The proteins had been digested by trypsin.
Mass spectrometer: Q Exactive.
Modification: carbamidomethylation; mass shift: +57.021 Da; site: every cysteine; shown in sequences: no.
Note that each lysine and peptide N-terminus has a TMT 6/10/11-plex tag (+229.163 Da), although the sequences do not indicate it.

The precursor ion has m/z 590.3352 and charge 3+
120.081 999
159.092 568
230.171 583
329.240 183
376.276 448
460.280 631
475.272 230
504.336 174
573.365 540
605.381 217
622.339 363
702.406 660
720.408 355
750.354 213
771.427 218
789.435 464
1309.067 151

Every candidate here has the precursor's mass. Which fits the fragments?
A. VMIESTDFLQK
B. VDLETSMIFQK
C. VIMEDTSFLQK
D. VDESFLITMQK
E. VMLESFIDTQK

Candidate E.

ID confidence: 99%
Ions assigned:
120.081 → imm. F
230.171 → tag ion
329.240 → b1
376.276 → y1
460.280 → b2
504.336 → y2
573.365 → b3
605.381 → y3
702.406 → b4
720.408 → y4
771.427 → b5-H2O
789.435 → b5